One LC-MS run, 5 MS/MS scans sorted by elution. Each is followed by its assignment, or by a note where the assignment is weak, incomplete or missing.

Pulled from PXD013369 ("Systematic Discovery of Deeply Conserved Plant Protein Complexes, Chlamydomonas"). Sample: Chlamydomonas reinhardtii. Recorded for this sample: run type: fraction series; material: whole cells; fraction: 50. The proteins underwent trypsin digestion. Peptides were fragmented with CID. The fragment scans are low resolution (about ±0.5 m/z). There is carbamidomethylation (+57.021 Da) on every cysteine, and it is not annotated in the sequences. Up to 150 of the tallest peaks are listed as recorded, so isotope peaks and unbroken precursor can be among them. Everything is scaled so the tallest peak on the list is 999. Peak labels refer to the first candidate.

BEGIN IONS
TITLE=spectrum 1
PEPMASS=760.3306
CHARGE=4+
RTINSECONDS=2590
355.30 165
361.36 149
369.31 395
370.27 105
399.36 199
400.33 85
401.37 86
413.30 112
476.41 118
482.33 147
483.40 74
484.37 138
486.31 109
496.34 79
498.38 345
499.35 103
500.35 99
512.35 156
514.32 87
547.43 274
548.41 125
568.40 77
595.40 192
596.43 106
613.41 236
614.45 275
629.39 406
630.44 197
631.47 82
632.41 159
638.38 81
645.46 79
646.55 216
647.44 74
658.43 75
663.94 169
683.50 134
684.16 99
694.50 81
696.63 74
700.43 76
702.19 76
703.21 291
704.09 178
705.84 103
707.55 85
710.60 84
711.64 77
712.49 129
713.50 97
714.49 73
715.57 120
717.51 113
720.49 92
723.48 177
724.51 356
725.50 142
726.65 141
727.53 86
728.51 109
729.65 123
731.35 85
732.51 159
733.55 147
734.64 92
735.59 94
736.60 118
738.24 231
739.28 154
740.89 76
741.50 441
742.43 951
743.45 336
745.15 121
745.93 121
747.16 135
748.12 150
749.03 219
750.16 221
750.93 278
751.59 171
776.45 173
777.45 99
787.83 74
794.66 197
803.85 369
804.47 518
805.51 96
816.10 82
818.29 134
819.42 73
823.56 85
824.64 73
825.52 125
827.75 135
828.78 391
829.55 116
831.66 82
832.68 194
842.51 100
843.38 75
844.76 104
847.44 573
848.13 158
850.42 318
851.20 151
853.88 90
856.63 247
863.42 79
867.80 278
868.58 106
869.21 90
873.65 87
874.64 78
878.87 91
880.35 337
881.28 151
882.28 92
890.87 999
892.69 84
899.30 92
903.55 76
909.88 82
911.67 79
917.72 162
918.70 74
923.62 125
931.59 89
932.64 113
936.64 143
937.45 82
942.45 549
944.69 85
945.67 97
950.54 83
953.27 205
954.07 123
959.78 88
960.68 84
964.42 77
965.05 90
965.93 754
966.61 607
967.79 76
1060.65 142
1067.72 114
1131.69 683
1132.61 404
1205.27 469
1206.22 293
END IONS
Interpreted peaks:
- y3, 369.31
- y4, 498.38
- y5, 629.39
- y24^3, 880.35
- y26^3, 942.45
- y27^3, 965.93
- b24^2, 1205.27
- b24^3, 803.85
- b25^3, 847.44
- y6 or b9, 776.45
- y20^2 or b23^2, 1131.69
- y3+i, 370.27
- y4+i, 499.35
- y5+i, 630.44
Suggested sequence: AAAGEASMSGVGHSGHPFTYGCEFMEPPR as its M+1 isotope - 98%
Calculated mass: 3036.2953 Da
Observed mass: 3037.293 Da (M+1 peak)

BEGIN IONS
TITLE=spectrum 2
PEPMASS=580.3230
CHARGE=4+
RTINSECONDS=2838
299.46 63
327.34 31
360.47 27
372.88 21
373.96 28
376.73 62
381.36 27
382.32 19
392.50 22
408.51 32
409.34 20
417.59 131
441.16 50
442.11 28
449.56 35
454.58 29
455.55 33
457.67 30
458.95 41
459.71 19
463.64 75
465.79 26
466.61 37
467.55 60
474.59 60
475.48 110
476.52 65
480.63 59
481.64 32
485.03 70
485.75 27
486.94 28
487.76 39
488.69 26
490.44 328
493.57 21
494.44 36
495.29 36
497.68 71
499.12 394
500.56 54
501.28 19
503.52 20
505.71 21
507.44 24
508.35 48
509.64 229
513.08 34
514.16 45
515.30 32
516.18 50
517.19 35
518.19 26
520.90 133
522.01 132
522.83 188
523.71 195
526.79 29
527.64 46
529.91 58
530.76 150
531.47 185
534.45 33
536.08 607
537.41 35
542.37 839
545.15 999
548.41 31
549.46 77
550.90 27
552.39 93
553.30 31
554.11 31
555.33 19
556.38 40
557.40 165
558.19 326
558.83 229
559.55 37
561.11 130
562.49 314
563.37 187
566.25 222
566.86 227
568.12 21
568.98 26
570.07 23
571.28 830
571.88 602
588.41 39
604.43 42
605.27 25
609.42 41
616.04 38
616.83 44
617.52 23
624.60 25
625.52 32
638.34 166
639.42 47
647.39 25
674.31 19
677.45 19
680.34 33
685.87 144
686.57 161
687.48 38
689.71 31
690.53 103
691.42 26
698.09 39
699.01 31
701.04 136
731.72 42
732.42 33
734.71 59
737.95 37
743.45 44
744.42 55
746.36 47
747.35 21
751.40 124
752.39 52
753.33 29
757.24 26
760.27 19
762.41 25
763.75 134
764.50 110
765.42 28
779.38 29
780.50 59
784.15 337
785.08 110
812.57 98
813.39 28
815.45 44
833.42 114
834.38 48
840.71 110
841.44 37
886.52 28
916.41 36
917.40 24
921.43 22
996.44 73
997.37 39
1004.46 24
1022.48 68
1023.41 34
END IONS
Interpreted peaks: no assignments
Suggested sequence: unidentified
Observed mass: 2317.263 Da

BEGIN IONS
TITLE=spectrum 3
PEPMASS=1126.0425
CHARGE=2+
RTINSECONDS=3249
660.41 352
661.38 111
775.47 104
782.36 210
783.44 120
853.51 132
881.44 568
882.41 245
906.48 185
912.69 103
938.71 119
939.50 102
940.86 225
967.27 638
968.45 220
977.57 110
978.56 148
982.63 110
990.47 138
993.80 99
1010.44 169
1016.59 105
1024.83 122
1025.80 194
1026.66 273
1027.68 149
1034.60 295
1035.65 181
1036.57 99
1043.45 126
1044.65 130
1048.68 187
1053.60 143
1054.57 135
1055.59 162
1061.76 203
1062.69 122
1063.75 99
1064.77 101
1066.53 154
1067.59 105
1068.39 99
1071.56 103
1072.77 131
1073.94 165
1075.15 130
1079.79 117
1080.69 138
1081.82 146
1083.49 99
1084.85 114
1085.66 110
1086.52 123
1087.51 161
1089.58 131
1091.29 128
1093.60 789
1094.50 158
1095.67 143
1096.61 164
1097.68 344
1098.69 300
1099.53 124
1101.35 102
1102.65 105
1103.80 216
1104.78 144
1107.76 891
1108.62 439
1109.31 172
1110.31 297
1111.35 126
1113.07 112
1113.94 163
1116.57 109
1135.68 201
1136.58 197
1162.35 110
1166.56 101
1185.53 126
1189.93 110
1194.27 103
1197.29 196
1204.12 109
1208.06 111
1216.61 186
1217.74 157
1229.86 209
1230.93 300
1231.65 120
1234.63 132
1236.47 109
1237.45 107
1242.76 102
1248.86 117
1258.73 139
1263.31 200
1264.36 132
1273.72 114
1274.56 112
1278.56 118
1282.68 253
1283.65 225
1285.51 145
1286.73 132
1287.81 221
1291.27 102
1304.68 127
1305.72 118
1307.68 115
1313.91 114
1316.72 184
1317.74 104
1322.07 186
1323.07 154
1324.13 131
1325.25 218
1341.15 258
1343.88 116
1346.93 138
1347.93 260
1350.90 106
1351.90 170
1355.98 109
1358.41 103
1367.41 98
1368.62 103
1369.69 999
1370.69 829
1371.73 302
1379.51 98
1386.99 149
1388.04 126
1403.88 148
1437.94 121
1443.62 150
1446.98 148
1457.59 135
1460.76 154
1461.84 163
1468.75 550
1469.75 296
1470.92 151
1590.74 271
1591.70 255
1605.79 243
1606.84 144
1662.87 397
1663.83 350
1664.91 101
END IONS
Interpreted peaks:
- y6, 660.41
- y7, 775.47
- y8, 906.48
- y9, 977.57
- y10, 1034.60
- y11, 1135.68
- y12, 1282.68
- y13, 1369.69
- y14, 1468.75
- y15, 1605.79
- y16, 1662.87
- y20^2, 967.27
- b9, 782.36
- b10, 881.44
- b13, 1216.61
- b14, 1273.72
- b17, 1590.74
- prec-H2O^2, 1116.57
- y6+i, 661.38
- b9+i, 783.44
- b10+i, 882.41
- y10+i, 1035.65
- b13+i, 1217.74
- b14+i, 1274.56
- y12+i, 1283.65
- y13+i, 1370.69
- y14+i, 1469.75
- b17+i, 1591.70
- y15+i, 1606.84
- y16+i, 1663.83
Suggested sequence: GPYGGGVGHVSFTGAMDMALGLR as its M+1 isotope - 99%
Calculated mass: 2249.0721 Da
Observed mass: 2250.070 Da (M+1 peak)

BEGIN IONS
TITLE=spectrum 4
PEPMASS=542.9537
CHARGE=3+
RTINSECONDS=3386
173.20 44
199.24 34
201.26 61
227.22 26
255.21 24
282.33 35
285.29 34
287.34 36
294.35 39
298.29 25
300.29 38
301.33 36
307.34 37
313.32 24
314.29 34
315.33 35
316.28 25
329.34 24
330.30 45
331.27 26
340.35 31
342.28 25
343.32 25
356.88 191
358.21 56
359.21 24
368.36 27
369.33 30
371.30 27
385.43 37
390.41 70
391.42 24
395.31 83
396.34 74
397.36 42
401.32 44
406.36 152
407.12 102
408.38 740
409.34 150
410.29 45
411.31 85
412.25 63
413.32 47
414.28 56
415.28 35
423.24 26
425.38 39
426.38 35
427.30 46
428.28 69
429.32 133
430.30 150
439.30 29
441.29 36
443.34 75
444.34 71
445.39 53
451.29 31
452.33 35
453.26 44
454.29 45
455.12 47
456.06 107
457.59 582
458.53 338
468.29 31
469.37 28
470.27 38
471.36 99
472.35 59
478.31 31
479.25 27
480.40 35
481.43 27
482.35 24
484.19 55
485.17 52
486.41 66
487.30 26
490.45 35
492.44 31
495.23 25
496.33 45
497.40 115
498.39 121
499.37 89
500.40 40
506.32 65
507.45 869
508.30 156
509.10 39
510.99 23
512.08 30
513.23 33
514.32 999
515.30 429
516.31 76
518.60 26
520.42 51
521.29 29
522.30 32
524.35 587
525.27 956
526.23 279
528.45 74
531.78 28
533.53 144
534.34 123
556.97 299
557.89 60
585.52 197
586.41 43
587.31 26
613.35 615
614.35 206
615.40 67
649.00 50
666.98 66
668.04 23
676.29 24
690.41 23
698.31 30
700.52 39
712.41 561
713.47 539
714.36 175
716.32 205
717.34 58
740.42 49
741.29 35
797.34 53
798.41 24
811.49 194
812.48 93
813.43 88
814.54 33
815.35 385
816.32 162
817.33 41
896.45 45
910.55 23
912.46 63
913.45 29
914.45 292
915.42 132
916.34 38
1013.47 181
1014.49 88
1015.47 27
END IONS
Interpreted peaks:
- y4, 514.32
- y5, 613.35
- y6, 712.41
- y6^2, 356.88
- y7, 811.49
- y7^2, 406.36
- y8, 910.55
- y8^2, 456.06
- b7, 716.32
- b8, 815.35
- b8^2, 408.38
- b9, 914.45
- b9^2, 457.59
- b10, 1013.47
- b10^2, 507.45
- b11^2, 556.97
- b12^2, 585.52
- b10-H2O^2, 498.39
- y4+i, 515.30
- y5+i, 614.35
- b7+i, 717.34
- y7+i, 812.48
- b8+i, 816.32
- b9+i, 915.42
- b10+i, 1014.49
Suggested sequence: SLEADAEVVVVGYFK as its M+1 isotope - 99%
Calculated mass: 1624.8348 Da
Observed mass: 1625.839 Da (M+1 peak)

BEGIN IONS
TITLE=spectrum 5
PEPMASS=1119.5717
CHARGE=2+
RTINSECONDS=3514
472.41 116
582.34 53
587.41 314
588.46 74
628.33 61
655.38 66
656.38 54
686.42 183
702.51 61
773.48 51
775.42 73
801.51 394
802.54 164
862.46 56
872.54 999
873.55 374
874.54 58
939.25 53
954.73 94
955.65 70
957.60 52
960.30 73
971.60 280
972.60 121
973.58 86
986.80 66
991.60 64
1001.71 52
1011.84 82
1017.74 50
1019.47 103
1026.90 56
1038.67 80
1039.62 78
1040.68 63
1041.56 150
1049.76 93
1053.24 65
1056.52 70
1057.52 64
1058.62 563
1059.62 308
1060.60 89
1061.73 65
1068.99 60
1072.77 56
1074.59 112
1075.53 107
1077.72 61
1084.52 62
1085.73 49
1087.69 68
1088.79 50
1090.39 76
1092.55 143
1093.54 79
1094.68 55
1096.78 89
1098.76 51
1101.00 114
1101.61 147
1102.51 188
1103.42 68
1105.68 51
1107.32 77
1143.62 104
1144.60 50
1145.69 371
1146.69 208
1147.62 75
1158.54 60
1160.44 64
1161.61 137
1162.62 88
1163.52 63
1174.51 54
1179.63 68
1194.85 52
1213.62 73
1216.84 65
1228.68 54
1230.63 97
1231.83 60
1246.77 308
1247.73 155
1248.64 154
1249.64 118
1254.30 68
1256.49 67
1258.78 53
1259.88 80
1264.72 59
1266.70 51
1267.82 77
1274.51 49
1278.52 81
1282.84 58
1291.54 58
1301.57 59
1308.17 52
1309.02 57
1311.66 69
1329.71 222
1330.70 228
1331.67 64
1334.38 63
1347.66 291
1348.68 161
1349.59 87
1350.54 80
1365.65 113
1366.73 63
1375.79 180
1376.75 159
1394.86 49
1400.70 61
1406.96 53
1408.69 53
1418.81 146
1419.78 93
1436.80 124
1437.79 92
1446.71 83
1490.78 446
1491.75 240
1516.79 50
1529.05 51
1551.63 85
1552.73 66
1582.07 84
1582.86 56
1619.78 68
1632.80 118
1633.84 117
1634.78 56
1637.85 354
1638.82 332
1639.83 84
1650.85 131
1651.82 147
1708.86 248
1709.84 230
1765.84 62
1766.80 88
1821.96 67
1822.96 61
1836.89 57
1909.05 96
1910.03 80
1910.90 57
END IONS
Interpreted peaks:
- y4, 472.41
- y5, 587.41
- y6, 686.42
- y7, 801.51
- y8, 872.54
- y9, 971.60
- y10, 1058.62
- y11, 1145.69
- y12, 1246.77
- y13, 1375.79
- y14, 1490.78
- y15, 1637.85
- y16, 1708.86
- y17, 1821.96
- y18, 1909.05
- y19^2, 1011.84
- b8, 862.46
- b9, 991.60
- b10, 1092.55
- b11, 1179.63
- b12, 1266.70
- b13, 1365.65
- b14, 1436.80
- b15, 1551.63
- b16, 1650.85
- b17, 1765.84
- b18, 1836.89
- y10-NH3, 1041.56
- y12-H2O, 1228.68
- y15-H2O, 1619.78
- b6-H2O, 582.34
- b10-H2O, 1074.59
- b11-H2O, 1161.61
- b13-H2O, 1347.66
- b14-H2O, 1418.81
- b16-H2O, 1632.80
- y5+i, 588.46
- y7+i, 802.54
- y8+i, 873.55
- y9+i, 972.60
- y10+i, 1059.62
- b10+i, 1093.54
- y11+i, 1146.69
- y12+i, 1247.73
- b13+i, 1366.73
- y13+i, 1376.75
- b14-H2O+i, 1419.78
- b14+i, 1437.79
- y14+i, 1491.75
- b15+i, 1552.73
- y15+i, 1638.82
- b16+i, 1651.82
- y16+i, 1709.84
- y17+i, 1822.96
- y18+i, 1910.03
Suggested sequence: NTISLAFDETSSVADVDALLR as its M+1 isotope - 99%
Calculated mass: 2236.1223 Da
Observed mass: 2237.129 Da (M+1 peak)